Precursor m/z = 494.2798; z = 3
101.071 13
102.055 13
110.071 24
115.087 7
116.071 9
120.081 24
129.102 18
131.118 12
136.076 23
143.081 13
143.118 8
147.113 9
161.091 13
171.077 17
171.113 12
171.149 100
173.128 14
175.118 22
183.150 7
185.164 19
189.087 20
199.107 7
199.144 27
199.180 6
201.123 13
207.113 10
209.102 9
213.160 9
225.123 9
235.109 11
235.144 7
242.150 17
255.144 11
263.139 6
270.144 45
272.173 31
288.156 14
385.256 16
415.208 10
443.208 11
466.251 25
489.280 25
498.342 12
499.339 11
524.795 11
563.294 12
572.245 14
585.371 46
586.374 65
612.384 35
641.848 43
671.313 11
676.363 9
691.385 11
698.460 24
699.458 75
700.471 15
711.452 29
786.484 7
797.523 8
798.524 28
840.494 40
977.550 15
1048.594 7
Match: VVSFAHEVGGLIPR
Match confidence: secure
Chemical formula: C68H109N19O18
Calculated monoisotopic mass: 1479.8198 Da
Precursor mass error: -1.5 ppm
Backbone bonds with an ion: 11 of 13
Residues the ladder does not order: S3-F4
Annotation:
102.055 immonium E
110.071 immonium H
120.081 immonium F
171.149 a2
175.118 y1
199.144 b2
255.144 y2-NH3
272.173 y2
385.256 y3
489.280 y9++
498.342 y4
524.795 y10++
612.384 y6
641.848 y12++
691.385 y13++
711.452 y7
840.494 y8
977.550 y9
1048.594 y10

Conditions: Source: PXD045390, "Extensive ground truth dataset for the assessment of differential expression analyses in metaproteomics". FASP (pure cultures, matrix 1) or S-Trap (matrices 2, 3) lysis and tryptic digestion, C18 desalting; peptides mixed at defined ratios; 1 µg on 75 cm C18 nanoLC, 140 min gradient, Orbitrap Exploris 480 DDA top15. Enzymatic digestion was performed using trypsin. Instrument used: Orbitrap Exploris 480. Fragmentation used: HCD.